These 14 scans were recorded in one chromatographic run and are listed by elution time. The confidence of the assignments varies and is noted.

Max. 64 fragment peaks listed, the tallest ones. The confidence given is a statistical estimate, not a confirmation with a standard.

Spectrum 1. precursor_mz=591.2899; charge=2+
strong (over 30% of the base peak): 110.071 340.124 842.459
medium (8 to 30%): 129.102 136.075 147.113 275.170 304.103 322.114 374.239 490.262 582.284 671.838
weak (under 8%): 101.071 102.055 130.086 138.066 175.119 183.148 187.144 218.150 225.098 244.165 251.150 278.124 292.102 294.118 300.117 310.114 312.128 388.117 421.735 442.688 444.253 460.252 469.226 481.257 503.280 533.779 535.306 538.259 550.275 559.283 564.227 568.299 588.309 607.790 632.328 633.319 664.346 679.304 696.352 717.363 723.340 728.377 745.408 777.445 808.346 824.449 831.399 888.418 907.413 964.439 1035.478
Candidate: DSHPIEEVGAK (prob. 99%)
Chemical formula: C50H80N14O19
Monoisotopic mass: 1180.5724 Da
Bonds covered: 10 of 10
Precursor neutral mass: 1180.565 Da
Termini: one end was not made by the enzyme
Peaks accounted for: 102.055 -> Imm-E | 110.071 -> Imm-H | 129.102 -> y1-H2O+ | 130.086 -> y1-NH3+ | 147.113 -> y1+ | 218.150 -> y2+ | 225.098 -> int(SH) | 275.170 -> y3+ | 312.128 -> a3+ | 322.114 -> b3-H2O+ | 340.124 -> b3+ | 374.239 -> y4+ | 421.735 -> y8++ | 469.226 -> int(PIEE) | 481.257 -> y9-H2O++ | 490.262 -> y9++ | 503.280 -> y5+ | 533.779 -> y10++ | 568.299 -> int(PIEEV) | 582.284 -> precursor-H2O++ | 632.328 -> y6+ | 679.304 -> b6+ | 728.377 -> y7-NH3+ | 745.408 -> y7+ | 808.346 -> b7+ | 824.449 -> y8-H2O+ | 842.459 -> y8+ | 907.413 -> b8+ | 964.439 -> b9+ | 1035.478 -> b10+

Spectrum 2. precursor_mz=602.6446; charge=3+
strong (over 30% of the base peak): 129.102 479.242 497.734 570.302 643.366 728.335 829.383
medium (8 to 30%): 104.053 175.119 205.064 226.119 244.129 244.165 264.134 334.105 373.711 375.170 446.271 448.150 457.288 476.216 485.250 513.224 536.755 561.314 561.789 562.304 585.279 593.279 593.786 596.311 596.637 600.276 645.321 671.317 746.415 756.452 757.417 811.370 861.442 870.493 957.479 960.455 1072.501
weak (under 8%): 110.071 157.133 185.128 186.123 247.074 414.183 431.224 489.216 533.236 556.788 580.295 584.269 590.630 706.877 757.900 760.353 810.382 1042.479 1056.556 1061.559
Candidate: QYTHTLTVDGKDTVAR at M+1 (prob. 90%)
Chemical formula: C77H125N23O27
Monoisotopic mass: 1803.9115 Da
Bonds covered: 6 of 15
Precursor neutral mass: 1804.912 Da (M+1 peak)
Peaks accounted for: 110.071 -> Imm-H | 175.119 -> y1+ | 264.134 -> a2+ | 373.711 -> y7++ | 375.170 -> b3-H2O+ | 431.224 -> y8++ | 446.271 -> y4+ | 596.311 -> precursor-H2O+++ | 596.637 -> precursor-NH3+++ | 706.877 -> y13++ | 746.415 -> y7+ | 861.442 -> y8+ | 1042.479 -> b9-NH3+ | 1061.559 -> y10+

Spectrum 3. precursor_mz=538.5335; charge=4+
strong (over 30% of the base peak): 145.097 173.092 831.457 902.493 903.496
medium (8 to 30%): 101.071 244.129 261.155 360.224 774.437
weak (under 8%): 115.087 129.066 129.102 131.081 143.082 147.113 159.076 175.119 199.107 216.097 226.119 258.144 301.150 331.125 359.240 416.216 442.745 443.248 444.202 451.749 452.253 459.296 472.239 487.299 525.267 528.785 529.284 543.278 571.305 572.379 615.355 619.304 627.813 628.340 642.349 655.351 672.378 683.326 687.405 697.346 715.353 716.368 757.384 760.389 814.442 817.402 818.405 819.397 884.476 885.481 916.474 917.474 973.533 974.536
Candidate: RAPNEPVRDDSQIGQQAIR at M+1 (prob. 90%)
Chemical formula: C88H148N32O31
Monoisotopic mass: 2149.0988 Da
Bonds covered: 7 of 18
Precursor neutral mass: 2150.105 Da (M+1 peak)
Peaks accounted for: 101.071 -> Imm-Q | 175.119 -> y1+ | 331.125 -> int(DSQ) | 359.240 -> y3+ | 451.749 -> b8-H2O++ | 452.253 -> b8-H2O++ 13C | 487.299 -> y4+ | 615.355 -> y5+ | 619.304 -> b11++ | 655.351 -> y6-NH3+ | 672.378 -> y6+ | 683.326 -> b12++ | 902.493 -> b8-H2O+ | 903.496 -> b8-H2O+ 13C

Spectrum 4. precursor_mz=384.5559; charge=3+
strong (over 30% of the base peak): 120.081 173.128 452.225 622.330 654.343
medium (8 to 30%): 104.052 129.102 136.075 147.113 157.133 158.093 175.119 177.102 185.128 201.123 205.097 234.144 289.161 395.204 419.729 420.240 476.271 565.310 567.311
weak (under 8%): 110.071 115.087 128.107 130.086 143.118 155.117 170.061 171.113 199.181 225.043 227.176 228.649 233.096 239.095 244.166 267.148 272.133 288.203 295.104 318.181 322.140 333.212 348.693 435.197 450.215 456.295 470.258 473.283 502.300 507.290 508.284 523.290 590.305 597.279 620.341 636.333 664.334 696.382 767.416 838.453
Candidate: SIIAAH[Carbamidomethyl]DVLR (prob. 75%)
Precursor neutral mass: 1150.646 Da
Peaks accounted for: 110.071 -> Imm-H | 158.093 -> y1-NH3+ | 173.128 -> a2+ | 175.119 -> y1+ | 201.123 -> b2+ | 288.203 -> y2+ | 348.693 -> y5++ | 419.729 -> y7++ | 476.271 -> y8++ | 502.300 -> y4+ | 696.382 -> y5+ | 767.416 -> y6+ | 838.453 -> y7+

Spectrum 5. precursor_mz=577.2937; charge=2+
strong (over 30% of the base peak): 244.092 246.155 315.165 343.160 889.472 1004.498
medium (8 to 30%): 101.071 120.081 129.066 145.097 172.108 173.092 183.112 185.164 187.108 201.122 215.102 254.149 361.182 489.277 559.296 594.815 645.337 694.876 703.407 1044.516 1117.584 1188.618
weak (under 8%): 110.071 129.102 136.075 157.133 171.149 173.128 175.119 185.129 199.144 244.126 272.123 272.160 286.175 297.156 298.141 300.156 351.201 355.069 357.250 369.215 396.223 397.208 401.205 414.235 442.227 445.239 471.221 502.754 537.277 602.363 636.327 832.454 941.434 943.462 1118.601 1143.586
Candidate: unknown
Precursor neutral mass: 1152.573 Da

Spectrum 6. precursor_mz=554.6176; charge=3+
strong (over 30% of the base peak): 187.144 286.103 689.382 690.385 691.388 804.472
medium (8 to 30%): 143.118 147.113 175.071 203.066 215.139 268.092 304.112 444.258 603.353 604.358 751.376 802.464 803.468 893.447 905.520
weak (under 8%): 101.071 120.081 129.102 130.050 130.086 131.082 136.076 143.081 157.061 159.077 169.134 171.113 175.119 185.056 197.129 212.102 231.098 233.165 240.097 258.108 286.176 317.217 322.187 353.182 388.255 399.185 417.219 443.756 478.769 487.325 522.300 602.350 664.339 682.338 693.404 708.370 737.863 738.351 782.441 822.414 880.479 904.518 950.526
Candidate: VAQSDANH[Carbamidomethyl]FLYLAR (prob. 35%)
Precursor neutral mass: 1660.831 Da
Peaks accounted for: 101.071 -> Imm-Q | 120.081 -> Imm-F | 136.076 -> Imm-Y | 143.118 -> a2+ | 171.113 -> b2+ | 175.119 -> y1+ | 522.300 -> y4+ | 682.338 -> y11++ | 737.863 -> y12-NH3++ | 782.441 -> y6+

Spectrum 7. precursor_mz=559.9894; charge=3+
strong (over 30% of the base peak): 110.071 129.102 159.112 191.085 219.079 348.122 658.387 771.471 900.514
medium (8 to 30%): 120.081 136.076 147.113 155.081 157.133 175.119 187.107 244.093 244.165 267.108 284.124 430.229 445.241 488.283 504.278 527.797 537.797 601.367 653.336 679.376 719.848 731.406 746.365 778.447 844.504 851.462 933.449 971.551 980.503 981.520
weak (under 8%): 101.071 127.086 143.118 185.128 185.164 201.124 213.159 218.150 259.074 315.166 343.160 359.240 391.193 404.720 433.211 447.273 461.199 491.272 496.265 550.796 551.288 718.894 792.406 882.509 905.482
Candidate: KIGDSIH[Carbamidomethyl]IAEVTLPK (prob. 35%)
Precursor neutral mass: 1676.946 Da
Peaks accounted for: 110.071 -> Imm-H | 129.102 -> y1-H2O+ | 147.113 -> y1+ | 244.165 -> y2+ | 404.720 -> b7++ | 718.894 -> y13++

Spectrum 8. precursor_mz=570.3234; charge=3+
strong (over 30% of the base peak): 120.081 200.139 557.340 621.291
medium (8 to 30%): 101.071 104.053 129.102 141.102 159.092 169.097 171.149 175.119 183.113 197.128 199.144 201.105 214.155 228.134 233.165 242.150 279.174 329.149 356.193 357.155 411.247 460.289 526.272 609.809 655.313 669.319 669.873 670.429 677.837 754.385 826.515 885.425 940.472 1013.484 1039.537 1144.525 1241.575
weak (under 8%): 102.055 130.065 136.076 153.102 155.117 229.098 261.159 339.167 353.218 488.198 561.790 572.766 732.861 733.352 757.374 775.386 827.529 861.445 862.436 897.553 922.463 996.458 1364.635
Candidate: VVTAPTN[Deamidated]GAAGVIPATIR (prob. 90%)
Chemical formula: C75H129N21O24
Monoisotopic mass: 1707.9519 Da
Bonds covered: 9 of 17
Precursor neutral mass: 1707.948 Da
Peaks accounted for: 171.149 -> a2+ | 175.119 -> y1+ | 199.144 -> b2+ | 228.134 -> int(AGV) | 279.174 -> y5++ | 353.218 -> b4-H2O+ | 460.289 -> y4+ | 557.340 -> y5+ | 669.873 -> y14++ | 670.429 -> y6+ | 826.515 -> y8+ | 897.553 -> y9+ | 922.463 -> b11-H2O+ | 940.472 -> b11+ | 1039.537 -> b12+

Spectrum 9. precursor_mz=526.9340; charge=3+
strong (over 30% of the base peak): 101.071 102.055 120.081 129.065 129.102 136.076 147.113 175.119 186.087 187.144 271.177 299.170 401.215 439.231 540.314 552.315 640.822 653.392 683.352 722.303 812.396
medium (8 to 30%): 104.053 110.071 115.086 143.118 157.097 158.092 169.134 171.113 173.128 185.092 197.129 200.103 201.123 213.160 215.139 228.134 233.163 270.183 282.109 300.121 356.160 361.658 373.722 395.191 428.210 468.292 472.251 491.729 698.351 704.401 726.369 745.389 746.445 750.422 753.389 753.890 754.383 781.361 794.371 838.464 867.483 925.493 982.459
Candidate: AGGLVAQFLPEAPER + an aluminium ion in place of three protons (+23.958 Da) (site open) (prob. 90%)
Precursor neutral mass: 1577.780 Da
Peaks accounted for: 101.071 -> a2+ | 102.055 -> Imm-E | 120.081 -> Imm-F | 129.065 -> b2+ | 158.092 -> a3+ | 175.119 -> y1+ | 186.087 -> b3+ | 228.134 -> int(GGL) | 270.183 -> int(GLV) | 271.177 -> a4+ | 299.170 -> b4+ | 361.658 -> y6++ | 401.215 -> y3+ | 472.251 -> y4+ | 491.729 -> y8++ | 640.822 -> y11++ | 722.303 -> y6+ | 754.383 -> y14++ | 982.459 -> y8+

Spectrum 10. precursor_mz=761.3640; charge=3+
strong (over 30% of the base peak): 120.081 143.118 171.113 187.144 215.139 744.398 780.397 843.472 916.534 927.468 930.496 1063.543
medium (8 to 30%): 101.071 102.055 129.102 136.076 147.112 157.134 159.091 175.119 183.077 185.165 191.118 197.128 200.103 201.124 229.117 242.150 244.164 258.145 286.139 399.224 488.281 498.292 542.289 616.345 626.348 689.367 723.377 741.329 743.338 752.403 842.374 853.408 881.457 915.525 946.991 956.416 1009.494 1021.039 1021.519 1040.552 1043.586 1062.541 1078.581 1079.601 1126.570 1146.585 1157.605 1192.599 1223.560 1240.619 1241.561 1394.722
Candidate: AQTADC[Carbamidomethyl]HAAVDTLFGSFNLSR at M+1 (prob. 90%)
Chemical formula: C97H149N29O33S
Monoisotopic mass: 2280.0593 Da
Bonds covered: 6 of 20
Precursor neutral mass: 2281.070 Da (M+1 peak)
Peaks accounted for: 101.071 -> Imm-Q | 120.081 -> Imm-F | 175.119 -> y1+ | 183.077 -> b2-NH3+ | 200.103 -> b2+ | 723.377 -> y6+ | 780.397 -> y7+ | 927.468 -> y8+ | 1040.552 -> y9+

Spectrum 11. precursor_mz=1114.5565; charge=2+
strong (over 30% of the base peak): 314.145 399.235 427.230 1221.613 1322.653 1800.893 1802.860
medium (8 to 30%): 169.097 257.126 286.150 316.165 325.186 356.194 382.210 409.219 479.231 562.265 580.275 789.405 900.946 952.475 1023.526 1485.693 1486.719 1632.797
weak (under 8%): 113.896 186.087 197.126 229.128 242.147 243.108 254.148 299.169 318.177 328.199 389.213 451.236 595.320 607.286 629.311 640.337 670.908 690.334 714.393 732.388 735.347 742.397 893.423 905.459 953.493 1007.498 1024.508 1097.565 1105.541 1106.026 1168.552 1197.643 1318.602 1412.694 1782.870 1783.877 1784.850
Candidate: AGGAGIPAFYTPTAYGTELANGK at M+1 (prob. 99%)
Chemical formula: C101H151N25O32
Monoisotopic mass: 2226.0957 Da
Bonds covered: 14 of 22
Precursor neutral mass: 2227.098 Da (M+1 peak)
Peaks accounted for: 169.097 -> int(PA) | 186.087 -> b3+ | 229.128 -> a4+ | 243.108 -> int(ANG) | 257.126 -> b4+ | 286.150 -> a5+ | 299.169 -> int(LAN) | 314.145 -> b5+ | 316.165 -> int(PAF) | 318.177 -> y3+ | 356.194 -> int(LANG) | 389.213 -> y4+ | 399.235 -> a6+ | 409.219 -> b6-H2O+ | 427.230 -> b6+ | 479.231 -> int(PAFY) | 580.275 -> int(PAFYT) | 595.320 -> b8+ | 714.393 -> a9+ | 732.388 -> y7+ | 742.397 -> b9+ | 789.405 -> y8+ | 900.946 -> y17++ | 905.459 -> b10+ | 952.475 -> y9+ | 1023.526 -> y10+ | 1105.541 -> precursor-NH3++ | 1221.613 -> y12+ | 1322.653 -> y13+ | 1485.693 -> y14+ | 1632.797 -> y15+ | 1782.870 -> y17-H2O+ | 1783.877 -> y17-NH3+ | 1800.893 -> y17+

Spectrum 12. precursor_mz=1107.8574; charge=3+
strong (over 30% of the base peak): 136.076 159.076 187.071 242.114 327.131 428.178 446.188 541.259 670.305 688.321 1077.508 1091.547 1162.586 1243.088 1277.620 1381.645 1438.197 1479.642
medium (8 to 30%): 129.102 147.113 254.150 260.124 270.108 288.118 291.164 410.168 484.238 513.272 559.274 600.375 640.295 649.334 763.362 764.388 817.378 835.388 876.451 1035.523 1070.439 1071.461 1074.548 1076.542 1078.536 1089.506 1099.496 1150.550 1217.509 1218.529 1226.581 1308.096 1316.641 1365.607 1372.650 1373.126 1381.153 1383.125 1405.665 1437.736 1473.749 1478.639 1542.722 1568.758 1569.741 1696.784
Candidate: DATGTIEFGQFTNQIQYQDAGSAINNEMKK at M+2 (prob. 98%)
Chemical formula: C142H219N39O51S
Monoisotopic mass: 3318.5463 Da
Bonds covered: 17 of 29
Precursor neutral mass: 3320.550 Da (M+2 peak)
Peaks accounted for: 129.102 -> y1-H2O+ | 136.076 -> Imm-Y | 147.113 -> y1+ | 159.076 -> a2+ | 187.071 -> b2+ | 260.124 -> a3+ | 270.108 -> b3-H2O+ | 288.118 -> b3+ | 327.131 -> b4-H2O+ | 428.178 -> b5-H2O+ | 446.188 -> b5+ | 541.259 -> b6-H2O+ | 559.274 -> b6+ | 649.334 -> y5+ | 670.305 -> b7-H2O+ | 688.321 -> b7+ | 763.362 -> y6+ | 817.378 -> b8-H2O+ | 835.388 -> b8+ | 876.451 -> y7+ | 1091.547 -> y10+ | 1150.550 -> y20++ | 1162.586 -> y11+ | 1243.088 -> y22++ | 1277.620 -> y12+ | 1308.096 -> y23-NH3++ | 1316.641 -> y23++ | 1365.607 -> b13-NH3+ | 1372.650 -> y24-NH3++ | 1381.153 -> y24++ | 1381.645 -> y24++ 13C | 1405.665 -> y13+ | 1568.758 -> y14+ | 1696.784 -> y15+

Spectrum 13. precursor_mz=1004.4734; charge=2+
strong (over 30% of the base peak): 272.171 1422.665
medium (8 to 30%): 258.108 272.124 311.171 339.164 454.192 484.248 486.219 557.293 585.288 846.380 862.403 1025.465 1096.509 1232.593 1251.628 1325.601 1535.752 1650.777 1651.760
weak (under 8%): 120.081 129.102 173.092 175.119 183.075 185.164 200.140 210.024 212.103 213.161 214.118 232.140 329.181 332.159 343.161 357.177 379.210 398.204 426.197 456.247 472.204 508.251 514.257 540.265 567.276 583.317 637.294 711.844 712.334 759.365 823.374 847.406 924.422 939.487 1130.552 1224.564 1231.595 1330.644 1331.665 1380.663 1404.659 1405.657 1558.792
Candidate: EAGVDLPTQATTWEEFGR at M+1 (prob. 99%)
Chemical formula: C88H131N23O31
Monoisotopic mass: 2005.9381 Da
Bonds covered: 15 of 17
Precursor neutral mass: 2006.932 Da (M+1 peak)
Peaks accounted for: 120.081 -> Imm-F | 173.092 -> a2+ | 175.119 -> y1+ | 183.075 -> b2-H2O+ | 232.140 -> y2+ | 258.108 -> b3+ | 272.124 -> int(GVD) | 329.181 -> a4+ | 339.164 -> b4-H2O+ | 343.161 -> int(AGVD) | 357.177 -> b4+ | 379.210 -> y3+ | 398.204 -> int(PTQA) | 454.192 -> b5-H2O+ | 472.204 -> b5+ | 508.251 -> y4+ | 557.293 -> a6+ | 567.276 -> b6-H2O+ | 585.288 -> b6+ | 637.294 -> y5+ | 823.374 -> y6+ | 924.422 -> y7+ | 1025.465 -> y8+ | 1096.509 -> y9+ | 1224.564 -> y10+ | 1325.601 -> y11+ | 1404.659 -> y12-H2O+ | 1405.657 -> y12-H2O+ 13C | 1422.665 -> y12+ | 1535.752 -> y13+ | 1650.777 -> y14+

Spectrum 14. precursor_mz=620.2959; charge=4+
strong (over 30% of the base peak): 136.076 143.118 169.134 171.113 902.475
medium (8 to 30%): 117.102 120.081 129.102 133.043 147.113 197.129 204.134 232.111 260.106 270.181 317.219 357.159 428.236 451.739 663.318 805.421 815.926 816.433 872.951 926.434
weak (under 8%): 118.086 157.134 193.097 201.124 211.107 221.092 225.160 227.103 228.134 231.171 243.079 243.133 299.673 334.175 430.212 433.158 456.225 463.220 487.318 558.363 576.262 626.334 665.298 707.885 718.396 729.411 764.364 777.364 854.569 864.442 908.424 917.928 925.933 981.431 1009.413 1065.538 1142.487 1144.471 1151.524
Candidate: GIVC[Carbamidomethyl]PVPEGAFYVYPSC[Carbamidomethyl]AGLIGK and an aluminium ion in place of three protons (+23.958 Da), position not fixed by the fragments (prob. 90%)
Precursor neutral mass: 2477.154 Da
Peaks accounted for: 120.081 -> Imm-F | 129.102 -> y1-H2O+ | 133.043 -> Imm-C(cam) | 136.076 -> Imm-Y | 143.118 -> a2+ | 147.113 -> y1+ | 169.134 -> int(PV-CO) | 171.113 -> b2+ | 197.129 -> int(PV) | 204.134 -> y2+ | 232.111 -> int(VC[Carbamidomethyl]-CO) | 260.106 -> int(VC[Carbamidomethyl]) | 270.181 -> b3+ | 317.219 -> y3+ | 357.159 -> int(VC[Carbamidomethyl]P) | 430.212 -> b4+ | 451.739 -> y9++ | 456.225 -> int(VC[Carbamidomethyl]PV) | 487.318 -> y5+ | 558.363 -> y6+ | 626.334 -> b6+ | 718.396 -> y7+ | 805.421 -> y8+ | 902.475 -> y9+ | 917.928 -> y17-H2O++ | 1065.538 -> y10+ | 1151.524 -> b11+

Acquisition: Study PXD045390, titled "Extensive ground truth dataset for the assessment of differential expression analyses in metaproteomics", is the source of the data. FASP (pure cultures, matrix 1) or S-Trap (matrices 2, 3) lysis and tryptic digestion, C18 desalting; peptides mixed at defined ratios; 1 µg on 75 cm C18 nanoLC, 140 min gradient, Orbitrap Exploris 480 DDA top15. Cleaved with trypsin. Mass spectrometer: Orbitrap Exploris 480. Fragmentation method: HCD.